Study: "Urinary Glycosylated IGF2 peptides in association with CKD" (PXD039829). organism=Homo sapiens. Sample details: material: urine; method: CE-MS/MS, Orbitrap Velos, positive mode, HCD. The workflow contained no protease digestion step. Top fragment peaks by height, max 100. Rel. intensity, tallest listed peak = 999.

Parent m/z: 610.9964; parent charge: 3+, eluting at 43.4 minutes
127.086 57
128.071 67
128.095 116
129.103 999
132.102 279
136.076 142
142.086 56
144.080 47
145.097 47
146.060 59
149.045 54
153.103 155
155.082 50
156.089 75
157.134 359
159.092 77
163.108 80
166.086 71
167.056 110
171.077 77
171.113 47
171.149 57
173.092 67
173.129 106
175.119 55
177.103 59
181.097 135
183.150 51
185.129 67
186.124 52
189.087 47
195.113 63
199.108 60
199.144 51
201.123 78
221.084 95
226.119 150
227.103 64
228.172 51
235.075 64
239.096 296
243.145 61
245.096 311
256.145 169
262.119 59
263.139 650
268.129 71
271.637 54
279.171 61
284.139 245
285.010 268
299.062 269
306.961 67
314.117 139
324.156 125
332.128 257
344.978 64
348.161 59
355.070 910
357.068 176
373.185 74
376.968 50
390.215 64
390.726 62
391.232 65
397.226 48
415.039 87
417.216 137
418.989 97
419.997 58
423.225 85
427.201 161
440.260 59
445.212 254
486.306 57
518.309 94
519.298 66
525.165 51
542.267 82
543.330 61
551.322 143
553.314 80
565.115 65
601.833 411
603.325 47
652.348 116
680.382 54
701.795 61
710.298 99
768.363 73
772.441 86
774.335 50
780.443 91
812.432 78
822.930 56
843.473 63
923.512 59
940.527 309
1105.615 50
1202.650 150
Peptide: AIPM[Oxidation]SIPPEVKFNKPF
Est. probability: 0.99
Modified residues: oxidation on M4 | Chemical formula: C87H135N19O22S | Monoisotopic mass: 1829.9750 Da | Error: -4.2 ppm | Share of listed intensity explained: 18% | Bond coverage: 9 of 15 | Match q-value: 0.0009 | Taxon: Homo sapiens | Precursor neutral mass: 1829.967 Da | Order not fixed by the main ion series: A1-I2, P3-I6, P8-E9, F12-N13
Marked peaks:
ion	m/z
a2	157.134
y1	166.086
b2	185.129
y2	263.139
y6 2+	390.726
y3	391.232
y7 2+	440.260
y9 2+	553.314
y10 2+	601.833
y5	652.348
y6	780.443
y9	1105.615
y10	1202.650